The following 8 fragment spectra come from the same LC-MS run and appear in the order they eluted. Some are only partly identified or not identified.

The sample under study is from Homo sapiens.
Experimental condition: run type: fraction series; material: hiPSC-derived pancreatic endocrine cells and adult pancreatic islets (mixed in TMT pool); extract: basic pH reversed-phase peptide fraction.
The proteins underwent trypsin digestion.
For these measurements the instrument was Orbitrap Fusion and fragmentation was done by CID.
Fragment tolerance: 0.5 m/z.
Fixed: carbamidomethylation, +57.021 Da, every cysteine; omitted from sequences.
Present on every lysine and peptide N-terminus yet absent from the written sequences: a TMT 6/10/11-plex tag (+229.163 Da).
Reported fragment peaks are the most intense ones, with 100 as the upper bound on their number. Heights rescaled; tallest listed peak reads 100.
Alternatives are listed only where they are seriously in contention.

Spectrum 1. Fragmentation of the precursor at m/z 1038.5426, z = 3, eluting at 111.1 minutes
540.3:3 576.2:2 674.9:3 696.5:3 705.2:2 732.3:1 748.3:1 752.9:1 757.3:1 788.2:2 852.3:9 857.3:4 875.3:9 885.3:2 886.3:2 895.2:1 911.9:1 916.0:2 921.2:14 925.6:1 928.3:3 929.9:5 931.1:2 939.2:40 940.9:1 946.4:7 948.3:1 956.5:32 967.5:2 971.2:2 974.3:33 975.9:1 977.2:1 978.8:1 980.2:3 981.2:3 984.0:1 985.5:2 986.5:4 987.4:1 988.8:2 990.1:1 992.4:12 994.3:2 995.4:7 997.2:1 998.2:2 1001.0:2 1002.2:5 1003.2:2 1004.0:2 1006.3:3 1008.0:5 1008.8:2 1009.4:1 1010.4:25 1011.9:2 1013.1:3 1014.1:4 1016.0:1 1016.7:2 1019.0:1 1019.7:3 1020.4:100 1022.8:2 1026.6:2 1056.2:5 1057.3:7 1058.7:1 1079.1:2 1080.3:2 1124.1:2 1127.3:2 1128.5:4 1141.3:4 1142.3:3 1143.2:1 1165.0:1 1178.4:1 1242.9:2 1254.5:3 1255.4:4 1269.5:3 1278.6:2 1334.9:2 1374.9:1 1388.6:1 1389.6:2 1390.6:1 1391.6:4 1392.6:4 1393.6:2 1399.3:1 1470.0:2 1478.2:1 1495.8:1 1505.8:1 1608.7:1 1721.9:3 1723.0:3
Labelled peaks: [(1391.6, "y12"), (696.5, "y12^2"), (974.3, "y17^2"), (1721.9, "b15"), (929.9, "b16^2"), (986.5, "b17^2"), (1334.9, "b23^2"), (852.3, "b15-H2O^2"), (921.2, "b16-H2O^2"), (1392.6, "y12 iso1"), (1723.0, "b15 iso1")]
Best match: SSGDTSSEVSTVELLHLQQQQALQAAR isolated at M+1, probability 98%
Share of listed intensity explained: 17%; From protein: Forkhead box protein P2 (FOXP2, O15409); Location: 36-62; Neutral mass: 3112.606 Da (M+1 peak)

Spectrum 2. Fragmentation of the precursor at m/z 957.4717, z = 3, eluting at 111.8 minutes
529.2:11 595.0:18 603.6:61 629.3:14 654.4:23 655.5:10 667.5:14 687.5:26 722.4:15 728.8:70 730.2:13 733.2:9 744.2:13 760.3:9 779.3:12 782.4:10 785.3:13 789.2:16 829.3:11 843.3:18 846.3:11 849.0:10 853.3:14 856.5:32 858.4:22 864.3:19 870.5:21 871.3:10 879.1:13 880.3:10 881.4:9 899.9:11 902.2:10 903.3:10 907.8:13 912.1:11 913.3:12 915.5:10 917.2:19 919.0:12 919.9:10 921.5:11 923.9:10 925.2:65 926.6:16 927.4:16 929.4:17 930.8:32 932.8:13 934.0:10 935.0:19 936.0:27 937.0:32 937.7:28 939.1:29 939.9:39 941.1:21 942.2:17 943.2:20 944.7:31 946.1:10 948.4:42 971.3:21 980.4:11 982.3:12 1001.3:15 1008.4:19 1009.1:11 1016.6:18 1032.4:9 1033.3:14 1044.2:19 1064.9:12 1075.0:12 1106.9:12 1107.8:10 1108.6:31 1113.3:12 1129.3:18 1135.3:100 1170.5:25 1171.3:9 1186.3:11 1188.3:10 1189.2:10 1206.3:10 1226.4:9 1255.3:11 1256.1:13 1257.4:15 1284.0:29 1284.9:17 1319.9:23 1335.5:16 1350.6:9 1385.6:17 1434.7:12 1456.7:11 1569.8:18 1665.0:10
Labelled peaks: [(654.4, "y6"), (782.4, "y7"), (1033.3, "y18^2"), (1113.3, "y19^2"), (603.6, "b8^2"), (667.5, "b9^2"), (870.5, "b12^2"), (1008.4, "b14^2"), (1044.2, "b15^2"), (1206.3, "b18^2"), (655.5, "y6 iso1")]
Best match: ERECGQTDQWGYFEAQPVLVAR isolated at M+2, probability 98%
Share of listed intensity explained: 12%; From protein: Claudin-23 (CLDN23, Q96B33); Location: 60-81; Neutral mass: 2869.393 Da (M+2 peak)

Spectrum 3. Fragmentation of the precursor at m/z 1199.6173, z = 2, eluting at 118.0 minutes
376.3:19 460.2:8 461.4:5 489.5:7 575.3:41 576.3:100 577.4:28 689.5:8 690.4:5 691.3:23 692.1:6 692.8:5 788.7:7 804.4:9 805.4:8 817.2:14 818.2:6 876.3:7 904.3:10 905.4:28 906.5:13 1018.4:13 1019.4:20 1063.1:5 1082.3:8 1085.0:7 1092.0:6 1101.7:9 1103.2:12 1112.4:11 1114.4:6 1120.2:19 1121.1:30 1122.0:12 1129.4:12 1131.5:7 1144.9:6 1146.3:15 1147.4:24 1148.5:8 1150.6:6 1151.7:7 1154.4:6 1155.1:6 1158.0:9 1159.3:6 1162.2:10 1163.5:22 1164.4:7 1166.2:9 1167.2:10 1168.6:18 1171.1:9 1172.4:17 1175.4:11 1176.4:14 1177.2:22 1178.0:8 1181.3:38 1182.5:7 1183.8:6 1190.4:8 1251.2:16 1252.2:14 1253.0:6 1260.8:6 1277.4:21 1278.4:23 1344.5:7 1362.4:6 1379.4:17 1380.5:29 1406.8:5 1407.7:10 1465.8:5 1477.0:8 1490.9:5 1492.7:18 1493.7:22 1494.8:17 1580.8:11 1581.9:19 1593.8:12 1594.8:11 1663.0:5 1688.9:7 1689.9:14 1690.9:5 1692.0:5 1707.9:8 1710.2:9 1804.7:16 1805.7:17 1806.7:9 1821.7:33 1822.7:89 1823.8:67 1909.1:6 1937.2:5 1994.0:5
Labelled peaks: [(376.3, "y1"), (576.3, "y3"), (691.3, "y4"), (804.4, "y5"), (905.4, "y6"), (1018.4, "y7"), (1146.3, "y8"), (1277.4, "y9"), (1406.8, "y10"), (1493.7, "y11"), (1580.8, "y12"), (1822.7, "y14"), (460.2, "b2"), (575.3, "b3"), (817.2, "b5"), (904.3, "b6"), (1120.2, "b8"), (1251.2, "b9"), (1379.4, "b10"), (1492.7, "b11"), (1821.7, "b14"), (1129.4, "y8-NH3"), (1103.2, "b8-NH3"), (1362.4, "b10-NH3"), (876.3, "a6"), (1804.7, "b14-NH3 or y14-H2O"), (577.4, "y3 iso1"), (692.1, "y4 iso1"), (818.2, "b5 iso1"), (906.5, "y6 iso1"), (1252.2, "b9 iso1"), (1494.8, "y11 iso1"), (1823.8, "y14 iso1")]
Best match: TEDNQSSEMQLTIDSLK isolated at M+1, probability 99%
Share of listed intensity explained: 51%; From protein: Soluble lamin-associated protein of 75 kDa (FAM169A, Q9Y6X4); Location: 293-309; Neutral mass: 2397.220 Da (M+1 peak)

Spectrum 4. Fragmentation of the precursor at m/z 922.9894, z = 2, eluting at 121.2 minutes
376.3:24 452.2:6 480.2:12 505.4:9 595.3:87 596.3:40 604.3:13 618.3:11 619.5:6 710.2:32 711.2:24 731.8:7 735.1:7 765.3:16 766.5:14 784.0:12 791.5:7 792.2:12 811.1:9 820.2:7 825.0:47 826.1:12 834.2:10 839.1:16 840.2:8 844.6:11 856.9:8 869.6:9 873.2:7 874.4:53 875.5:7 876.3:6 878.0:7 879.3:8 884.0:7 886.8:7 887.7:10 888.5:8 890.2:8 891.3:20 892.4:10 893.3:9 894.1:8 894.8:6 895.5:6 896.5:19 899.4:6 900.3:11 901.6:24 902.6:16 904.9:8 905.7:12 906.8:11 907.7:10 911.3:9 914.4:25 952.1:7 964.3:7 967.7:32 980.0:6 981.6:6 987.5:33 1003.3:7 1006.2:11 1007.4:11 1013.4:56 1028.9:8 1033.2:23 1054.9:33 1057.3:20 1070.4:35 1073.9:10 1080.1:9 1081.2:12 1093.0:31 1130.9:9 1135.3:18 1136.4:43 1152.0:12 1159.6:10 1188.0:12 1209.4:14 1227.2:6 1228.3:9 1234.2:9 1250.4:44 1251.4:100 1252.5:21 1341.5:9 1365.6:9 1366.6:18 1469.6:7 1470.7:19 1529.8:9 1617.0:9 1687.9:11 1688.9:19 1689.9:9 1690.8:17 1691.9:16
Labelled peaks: [(376.3, "y1"), (505.4, "y2"), (618.3, "y3"), (765.3, "y4"), (1250.4, "y8"), (1365.6, "y9"), (480.2, "b2"), (595.3, "b3"), (710.2, "b4"), (1469.6, "b10"), (1209.4, "b8-H2O"), (452.2, "a2"), (596.3, "b3 iso1")]
Best match: SYN[Deamidated]DELQFLEK, probability 99%
Share of listed intensity explained: 19%; From protein: RNA-splicing ligase RtcB homolog (RTCB, Q9Y3I0); Location: 4-14; Neutral mass: 1843.964 Da

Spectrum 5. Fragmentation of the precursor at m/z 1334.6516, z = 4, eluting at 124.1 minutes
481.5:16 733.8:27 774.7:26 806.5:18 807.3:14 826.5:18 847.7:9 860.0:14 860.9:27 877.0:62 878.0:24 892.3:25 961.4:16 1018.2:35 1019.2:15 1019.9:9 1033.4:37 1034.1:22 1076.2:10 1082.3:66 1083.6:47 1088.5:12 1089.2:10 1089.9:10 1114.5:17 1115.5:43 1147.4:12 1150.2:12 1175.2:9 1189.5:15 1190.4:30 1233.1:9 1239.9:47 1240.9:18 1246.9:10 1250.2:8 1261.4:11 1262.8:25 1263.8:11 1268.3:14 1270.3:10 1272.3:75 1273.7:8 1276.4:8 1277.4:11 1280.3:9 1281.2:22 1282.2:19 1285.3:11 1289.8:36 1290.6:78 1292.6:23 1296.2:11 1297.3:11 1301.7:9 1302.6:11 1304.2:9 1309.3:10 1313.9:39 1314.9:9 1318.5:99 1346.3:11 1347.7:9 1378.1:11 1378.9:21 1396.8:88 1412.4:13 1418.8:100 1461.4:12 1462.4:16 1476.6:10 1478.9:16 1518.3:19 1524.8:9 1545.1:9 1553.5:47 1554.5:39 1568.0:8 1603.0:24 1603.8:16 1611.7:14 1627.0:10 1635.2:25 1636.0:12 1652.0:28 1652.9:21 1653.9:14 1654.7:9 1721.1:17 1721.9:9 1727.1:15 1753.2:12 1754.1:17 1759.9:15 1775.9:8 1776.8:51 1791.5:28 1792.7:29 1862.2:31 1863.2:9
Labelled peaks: [(481.5, "y4^2"), (1262.8, "y6"), (1652.0, "y9"), (877.0, "y10^2"), (1033.4, "y13^2"), (1347.7, "y19^2"), (1553.5, "y24^2"), (1775.9, "y28^2"), (1862.2, "y30^2"), (1082.3, "b7"), (1611.7, "b10"), (806.5, "b10^2"), (1115.5, "b16^2"), (1272.3, "b20^2"), (1378.1, "b22^2"), (1791.5, "b30^2"), (1263.8, "y6 iso1"), (1652.9, "y9 iso1")]
Best match: M[Oxidation]QELYGDGKDGDTQTDAGGEPDSLGQQPTDTPYEWDLDKK isolated at M+2, probability 50%; or M[Oxidation]QELYGDGKDGDTQTDAGGEPDSLGQ[Deamidated]QPTDTPYEWDLDKK isolated at M+1, probability 25%; or M[Oxidation]QELYGDGKDGDTQTDAGGEPDSLGQQ[Deamidated]PTDTPYEWDLDKK isolated at M+1, probability 25%
From protein: 17S U2 SnRNP complex component HTATSF1 (HTATSF1, O43719); Location: 18-57; Neutral mass: 5334.577 Da (M+2 peak)

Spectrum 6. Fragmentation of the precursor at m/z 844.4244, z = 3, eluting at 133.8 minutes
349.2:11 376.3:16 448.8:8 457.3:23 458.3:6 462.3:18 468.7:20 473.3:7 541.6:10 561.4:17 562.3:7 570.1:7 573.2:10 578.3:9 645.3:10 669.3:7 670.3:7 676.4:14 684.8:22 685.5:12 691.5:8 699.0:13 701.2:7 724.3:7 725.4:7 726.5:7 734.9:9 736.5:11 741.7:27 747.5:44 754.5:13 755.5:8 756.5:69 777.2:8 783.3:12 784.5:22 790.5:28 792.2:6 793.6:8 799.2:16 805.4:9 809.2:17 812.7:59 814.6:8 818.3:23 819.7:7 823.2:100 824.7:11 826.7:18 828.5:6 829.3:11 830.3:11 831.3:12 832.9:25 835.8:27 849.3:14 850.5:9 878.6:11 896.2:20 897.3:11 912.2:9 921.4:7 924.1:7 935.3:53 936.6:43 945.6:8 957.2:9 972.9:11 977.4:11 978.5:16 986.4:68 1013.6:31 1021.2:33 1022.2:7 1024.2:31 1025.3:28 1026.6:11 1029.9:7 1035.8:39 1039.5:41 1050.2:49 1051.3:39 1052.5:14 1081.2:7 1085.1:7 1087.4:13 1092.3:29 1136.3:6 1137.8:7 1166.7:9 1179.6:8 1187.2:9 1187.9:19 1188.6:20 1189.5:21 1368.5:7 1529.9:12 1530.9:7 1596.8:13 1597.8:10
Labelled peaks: [(349.2, "y3"), (462.3, "y4"), (724.3, "y6"), (935.3, "y8"), (1050.2, "y9"), (754.5, "y14^2"), (818.3, "y15^2"), (669.3, "b4"), (783.3, "b5"), (896.2, "b6"), (1024.2, "b7"), (1081.2, "b8"), (1368.5, "b11"), (684.8, "b11^2"), (741.7, "b12^2"), (799.2, "b13^2"), (986.4, "b16^2"), (1035.8, "b17^2"), (1092.3, "b18^2"), (897.3, "b6 iso1"), (1051.3, "y9 iso1")]
Best match: LNPDNLQGGDDLDPNYVLSSR, probability 99%
Share of listed intensity explained: 29%; From protein: Creatine kinase B-type (CKB, P12277); Location: 110-130; Neutral mass: 2530.251 Da

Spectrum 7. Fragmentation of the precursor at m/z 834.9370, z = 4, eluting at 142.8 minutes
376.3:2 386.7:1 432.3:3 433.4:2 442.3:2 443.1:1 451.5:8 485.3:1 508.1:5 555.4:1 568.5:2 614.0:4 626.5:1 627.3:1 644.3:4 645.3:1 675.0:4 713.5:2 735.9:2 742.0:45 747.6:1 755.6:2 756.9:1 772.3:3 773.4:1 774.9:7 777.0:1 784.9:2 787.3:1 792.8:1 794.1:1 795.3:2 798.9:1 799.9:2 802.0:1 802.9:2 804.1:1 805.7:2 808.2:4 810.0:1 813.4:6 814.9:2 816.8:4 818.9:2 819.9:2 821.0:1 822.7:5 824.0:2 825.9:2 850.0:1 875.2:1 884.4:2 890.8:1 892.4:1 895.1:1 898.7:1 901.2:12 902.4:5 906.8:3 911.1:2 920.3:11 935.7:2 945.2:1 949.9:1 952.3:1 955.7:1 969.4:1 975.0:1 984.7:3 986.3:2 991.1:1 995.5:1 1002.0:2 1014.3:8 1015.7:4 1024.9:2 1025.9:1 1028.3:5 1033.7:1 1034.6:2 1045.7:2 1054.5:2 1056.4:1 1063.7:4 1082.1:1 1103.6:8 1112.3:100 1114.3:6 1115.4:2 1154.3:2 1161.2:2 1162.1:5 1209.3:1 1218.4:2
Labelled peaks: [(920.3, "y14^2"), (984.7, "y15^2"), (1063.7, "y17^2"), (1112.3, "y18^2"), (742.0, "y18^3"), (432.3, "b2"), (644.3, "b4"), (772.3, "b5"), (901.2, "b6"), (1014.3, "b7"), (645.3, "b4 iso1"), (773.4, "b5 iso1"), (902.4, "b6 iso1")]
Best match: TTPDQELVPASEPVWERPWSVEEIRR isolated at M+1, probability 90%
Share of listed intensity explained: 54%; From protein: WASH complex subunit 2C (WASHC2C, Q9Y4E1); Location: 5-30; Neutral mass: 3335.719 Da (M+1 peak)

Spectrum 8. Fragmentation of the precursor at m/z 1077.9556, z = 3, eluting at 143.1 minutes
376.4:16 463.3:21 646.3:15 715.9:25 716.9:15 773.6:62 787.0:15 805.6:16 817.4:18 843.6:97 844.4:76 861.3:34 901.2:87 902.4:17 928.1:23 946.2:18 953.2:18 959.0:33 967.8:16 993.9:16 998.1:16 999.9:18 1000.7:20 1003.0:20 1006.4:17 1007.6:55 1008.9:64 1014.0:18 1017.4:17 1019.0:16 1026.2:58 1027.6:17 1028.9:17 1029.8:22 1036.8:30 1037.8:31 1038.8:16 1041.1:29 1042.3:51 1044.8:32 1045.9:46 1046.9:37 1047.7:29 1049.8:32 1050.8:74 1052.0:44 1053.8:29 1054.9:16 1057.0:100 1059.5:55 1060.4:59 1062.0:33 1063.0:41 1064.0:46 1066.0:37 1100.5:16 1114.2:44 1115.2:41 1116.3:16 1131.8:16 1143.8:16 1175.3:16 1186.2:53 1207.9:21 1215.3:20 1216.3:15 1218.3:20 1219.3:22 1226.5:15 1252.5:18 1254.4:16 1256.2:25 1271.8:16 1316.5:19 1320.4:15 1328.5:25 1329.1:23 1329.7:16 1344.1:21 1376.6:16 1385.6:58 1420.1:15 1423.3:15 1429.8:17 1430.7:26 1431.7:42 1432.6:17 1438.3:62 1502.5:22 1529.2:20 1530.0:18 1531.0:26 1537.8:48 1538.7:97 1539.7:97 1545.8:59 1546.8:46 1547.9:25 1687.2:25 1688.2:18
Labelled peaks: [(376.4, "y1"), (463.3, "y2"), (817.4, "y5"), (1017.4, "y7"), (787.0, "y10^2"), (843.6, "y11^2"), (901.2, "y12^2"), (1186.2, "y15^2"), (861.3, "b5"), (1430.7, "b8"), (715.9, "b8^2"), (1545.8, "b9"), (773.6, "b9^2"), (1008.9, "b11^2"), (1059.5, "b12^2"), (1207.9, "b15^2"), (1271.8, "b16^2"), (1328.5, "b17^2"), (959.0, "y13^2 or y19^3"), (1546.8, "b9 iso1")]
Best match: QSTWEKPDDLKTPAEQLLSK isolated at M+1, probability 99%
Share of listed intensity explained: 25%; From protein: Pre-mRNA-processing factor 40 homolog A (PRPF40A, O75400); Location: 165-184; Neutral mass: 3230.845 Da (M+1 peak)